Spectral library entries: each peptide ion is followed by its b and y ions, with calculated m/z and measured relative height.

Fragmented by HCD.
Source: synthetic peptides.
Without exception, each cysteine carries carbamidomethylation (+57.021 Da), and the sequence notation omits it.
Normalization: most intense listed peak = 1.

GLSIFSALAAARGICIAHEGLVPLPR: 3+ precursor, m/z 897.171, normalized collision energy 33
<pre>
{171.1128, 0.132} <b2>
{175.1190, 0.095} <y1>
{258.1448, 0.356} <b3>
{272.1717, 0.047} <y2>
{371.2289, 0.087} <b4>
{385.2558, 0.024} <y3>
{482.3085, 0.182} <y4>
{509.2956, 0.144} <y9^2>
{544.8142, 0.030} <y10^2>
{581.3770, 0.072} <y5>
{681.3715, 0.047} <y12^2>
{694.4610, 0.038} <y6>
{751.4825, 0.277} <y7>
{766.4243, 0.036} <y14^2>
{844.4749, 0.031} <y15^2>
{879.9934, 0.068} <y16^2>
{880.5251, 0.276} <y8>
{905.4933, 0.077} <b18^2>
{915.5120, 0.231} <y17^2>
{951.0305, 0.361} <y18^2>
{970.0145, 0.059} <b19^2>
{998.5253, 0.043} <b20^2>
{1007.5726, 0.367} <y19^2>
{1017.5840, 0.136} <y9>
{1043.0912, 0.328} <y20^2>
{1055.0673, 0.059} <b21^2>
{1086.6072, 0.892} <y21^2>
{1088.6211, 0.097} <y10>
{1104.6016, 0.064} <b22^2>
{1160.1414, 1.000} <y22^2>
{1216.6833, 0.116} <y23^2>
{1260.1993, 0.166} <y24^2>
{1672.9203, 0.071} <b17>
</pre>

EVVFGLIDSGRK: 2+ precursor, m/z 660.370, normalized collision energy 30
<pre>
{147.1128, 0.072} <y1>
{229.1183, 0.959} <b2>
{303.2139, 0.010} <y2>
{328.1867, 0.506} <b3>
{338.1928, 0.016} <y6^2>
{360.2354, 0.040} <y3>
{394.7349, 0.024} <y7^2>
{423.2456, 0.143} <y8^2>
{447.2674, 0.404} <y4>
{475.2551, 0.039} <b4>
{496.7798, 0.551} <y9^2>
{532.2766, 0.066} <b5>
{546.3140, 0.592} <y10^2>
{562.2944, 0.438} <y5>
{595.8482, 0.057} <y11^2>
{645.3607, 0.092} <b6>
{675.3784, 0.585} <y6>
{758.4447, 0.012} <b7>
{788.4625, 0.221} <y7>
{845.4839, 1.000} <y8>
{873.4716, 0.016} <b8>
{992.5524, 0.891} <y9>
{1091.6207, 0.311} <y10>
{1173.6262, 0.013} <b11>
</pre>

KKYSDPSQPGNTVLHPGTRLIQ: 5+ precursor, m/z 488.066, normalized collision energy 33
<pre>
{129.1022, 0.605} <b2^2>
{147.0764, 0.417} <y1>
{257.1972, 0.041} <b2>
{260.1605, 0.037} <y2>
{311.6634, 0.108} <b5^2>
{312.1591, 0.048} <b8^3>
{360.1898, 0.093} <b6^2>
{392.7374, 0.271} <y7^2>
{403.7058, 0.309} <b7^2>
{420.2605, 0.026} <b3>
{435.2141, 0.015} <b12^3>
{461.2669, 0.191} <y8^2>
{467.7351, 0.612} <b8^2>
{468.2369, 0.307} <b13^3>
{501.6194, 0.122} <y14^3>
{507.2926, 0.046} <b4>
{517.8089, 0.107} <y9^2>
{544.7722, 0.055} <b10^2>
{567.3431, 0.124} <y10^2>
{617.8669, 0.183} <y11^2>
{622.3195, 0.279} <b5>
{630.3933, 0.026} <y5>
{674.8884, 0.213} <y12^2>
{687.4148, 0.097} <y6>
{703.3992, 0.079} <y13^2>
{751.9255, 0.056} <y14^2>
{784.4676, 1.000} <y7>
{806.4043, 0.043} <b7>
{921.5265, 0.146} <y8>
{934.4629, 0.042} <b8>
{1034.6106, 0.058} <y9>
</pre>

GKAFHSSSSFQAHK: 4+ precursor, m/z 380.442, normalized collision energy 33
<pre>
{147.1128, 0.520} <y1>
{186.1237, 0.417} <b2>
{271.1477, 0.237} <b5^2>
{284.1717, 1.000} <y2>
{314.6637, 0.149} <b6^2>
{315.6715, 0.167} <y5^2>
{355.2088, 0.798} <y3>
{358.1797, 0.222} <b7^2>
{359.1876, 0.142} <y6^2>
{401.6957, 0.151} <b8^2>
{445.2118, 0.266} <b9^2>
{445.2143, 0.266} <y12^3>
{483.2674, 0.341} <y4>
{489.7356, 0.610} <y9^2>
{541.2881, 0.183} <b5>
{618.2938, 0.616} <b12^2>
{630.3358, 0.234} <y5>
{717.3679, 0.221} <y6>
{802.3842, 0.151} <b8>
</pre>

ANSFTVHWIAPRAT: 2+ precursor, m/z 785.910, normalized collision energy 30
<pre>
{120.0655, 0.018} <y1>
{186.0873, 0.161} <b2>
{273.1194, 0.175} <b3>
{347.2037, 0.030} <y3>
{420.1878, 0.023} <b4>
{444.2565, 0.544} <y4>
{476.2616, 0.336} <y8^2>
{515.2936, 0.731} <y5>
{521.2354, 0.086} <b5>
{525.7958, 0.042} <y9^2>
{576.3196, 0.128} <y10^2>
{620.3038, 0.066} <b6>
{628.3777, 0.625} <y6>
{649.8538, 0.115} <y11^2>
{690.8622, 0.062} <b12^2>
{693.3699, 0.259} <y12^2>
{726.3807, 0.070} <b13^2>
{750.3913, 0.096} <y13^2>
{757.3628, 0.338} <b7>
{814.4570, 0.918} <y7>
{943.4421, 0.225} <b8>
{951.5159, 1.000} <y8>
{1050.5844, 0.272} <y9>
{1056.5261, 0.187} <b9>
{1127.5632, 0.150} <b10>
{1151.6320, 0.267} <y10>
{1298.7004, 0.069} <y11>
{1385.7324, 0.057} <y12>
</pre>

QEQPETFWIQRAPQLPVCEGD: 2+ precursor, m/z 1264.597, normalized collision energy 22
<pre>
{258.1085, 0.015} <b2>
{386.1670, 0.100} <b3>
{480.1395, 0.117} <y4>
{612.2624, 0.016} <b5>
{676.2607, 1.000} <y6>
{713.3101, 0.012} <b6>
{789.3447, 0.129} <y7>
{860.3785, 0.066} <b7>
{1014.4561, 0.504} <y9>
{1025.0312, 0.068} <b17^2>
{1046.4578, 0.045} <b8>
{1072.0175, 0.172} <y18^2>
{1085.4932, 0.127} <y10>
{1105.0466, 0.012} <b18^2>
{1136.0468, 0.047} <y19^2>
{1159.5419, 0.049} <b9>
{1169.5679, 0.060} <b19^2>
{1198.0786, 0.027} <b20^2>
{1241.5942, 0.082} <y11>
{1287.6005, 0.018} <b10>
{1369.6528, 0.099} <y12>
{1443.7015, 0.043} <b11>
{1482.7369, 0.049} <y13>
{1514.7386, 0.104} <b12>
{1668.8163, 0.041} <y14>
{1852.9341, 0.047} <b15>
</pre>

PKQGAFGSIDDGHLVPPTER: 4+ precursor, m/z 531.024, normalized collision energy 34
<pre>
{175.1190, 0.129} <y1>
{226.1550, 0.090} <b2>
{251.6346, 0.020} <y4^2>
{300.1610, 0.230} <y5^2>
{304.1616, 0.012} <y2>
{315.1739, 0.023} <b6^2>
{354.2136, 0.031} <b3>
{387.2007, 0.020} <b8^2>
{405.2092, 0.023} <y3>
{411.2350, 0.019} <b4>
{437.5423, 0.108} <b13^3>
{450.2334, 0.012} <y12^3>
{474.7667, 0.038} <y8^2>
{482.2722, 0.079} <b5>
{498.2512, 0.016} <y14^3>
{501.2562, 0.030} <b10^2>
{502.2620, 0.176} <y4>
{503.2774, 0.072} <y9^2>
{558.7697, 0.013} <b11^2>
{560.7909, 0.041} <y10^2>
{587.2804, 0.019} <b12^2>
{599.3148, 1.000} <y5>
{618.3044, 0.191} <y11^2>
{629.3406, 0.039} <b6>
{655.8098, 0.121} <b13^2>
{674.8464, 0.077} <y12^2>
{675.3447, 0.073} <y19^3>
{686.3621, 0.036} <b7>
{698.3832, 0.248} <y6>
{712.3519, 0.070} <b14^2>
{718.3624, 0.074} <y13^2>
{746.8732, 0.100} <y14^2>
{773.3940, 0.093} <b8>
{811.4672, 0.123} <y7>
</pre>

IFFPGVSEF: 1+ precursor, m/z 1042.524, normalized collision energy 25
<pre>
{166.0863, 0.001} <y1>
{261.1598, 0.040} <b2>
{382.1609, 0.011} <y3>
{408.2282, 0.028} <b3>
{481.2293, 0.006} <y4>
{505.2809, 0.009} <b4>
{538.2507, 0.004} <y5>
{562.3024, 0.024} <b5>
{635.3035, 1.000} <y6>
{661.3708, 0.149} <b6>
{748.4028, 0.023} <b7>
{782.3719, 0.273} <y7>
{877.4454, 0.031} <b8>
{929.4404, 0.004} <y8>
</pre>

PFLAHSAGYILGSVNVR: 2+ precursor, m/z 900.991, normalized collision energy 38
<pre>
{175.1190, 0.488} <y1>
{245.1284, 0.834} <b2>
{358.2125, 0.559} <b3>
{429.2496, 0.205} <b4>
{566.3085, 0.098} <b5>
{631.3522, 0.191} <y6>
{744.4363, 0.250} <y7>
{857.5203, 0.305} <y8>
{1020.5837, 0.070} <y9>
{1077.6051, 0.408} <y10>
{1148.6422, 0.535} <y11>
{1235.6743, 1.000} <y12>
{1372.7332, 0.427} <y13>
{1443.7703, 0.230} <y14>
</pre>

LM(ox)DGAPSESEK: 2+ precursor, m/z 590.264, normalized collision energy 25
<pre>
{147.1128, 0.028} <y1>
{261.1267, 0.401} <b2>
{276.1554, 0.015} <y2>
{338.6610, 0.008} <y6^2>
{363.1874, 0.058} <y3>
{376.1537, 0.156} <b3>
{433.1751, 0.042} <b4>
{460.2038, 0.002} <y9^2>
{492.2300, 0.015} <y4>
{504.2122, 0.235} <b5>
{533.7215, 0.344} <y10^2>
{579.2620, 0.028} <y5>
{601.2650, 0.007} <b6>
{676.3148, 0.741} <y6>
{688.2971, 0.003} <b7>
{747.3519, 0.074} <y7>
{804.3734, 0.226} <y8>
{817.3397, 0.013} <b8>
{904.3717, 0.005} <b9>
{919.4003, 1.000} <y9>
{1033.4143, 0.013} <b10>
{1066.4358, 0.055} <y10>
</pre>

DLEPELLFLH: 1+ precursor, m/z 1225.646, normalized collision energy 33
<pre>
{156.0768, 1.000} <y1>
{229.1183, 0.138} <b2>
{269.1608, 0.466} <y2>
{358.1609, 0.267} <b3>
{416.2292, 0.492} <y3>
{455.2137, 0.132} <b4>
{529.3133, 0.292} <y4>
{584.2562, 0.198} <b5>
{642.3973, 0.147} <y5>
{697.3403, 0.419} <b6>
{810.4244, 0.427} <b7>
{868.4927, 0.350} <y7>
{957.4928, 0.276} <b8>
</pre>

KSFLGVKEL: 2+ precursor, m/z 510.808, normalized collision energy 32
<pre>
{132.1019, 0.296} <y1>
{216.1343, 0.212} <b2>
{261.1445, 0.116} <y2>
{363.2027, 0.107} <b3>
{380.7394, 0.015} <b7^2>
{389.2395, 0.984} <y3>
{445.2607, 0.669} <b8^2>
{476.2867, 0.397} <b4>
{488.3079, 0.139} <y4>
{533.3082, 0.154} <b5>
{545.3293, 0.588} <y5>
{632.3766, 1.000} <b6>
{658.4134, 0.321} <y6>
{760.4716, 0.473} <b7>
{805.4818, 0.372} <y7>
{889.5142, 0.123} <b8>
{892.5139, 0.664} <y8>
</pre>

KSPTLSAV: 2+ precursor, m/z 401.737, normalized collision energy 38
<pre>
{118.0863, 1.000} <y1>
{189.1234, 0.372} <y2>
{216.1343, 0.107} <b2>
{276.1554, 0.023} <y3>
{313.1870, 0.040} <b3>
{414.2347, 0.245} <b4>
{527.3188, 0.081} <b5>
{587.3399, 0.008} <y6>
{614.3508, 0.047} <b6>
{685.3879, 0.030} <b7>
</pre>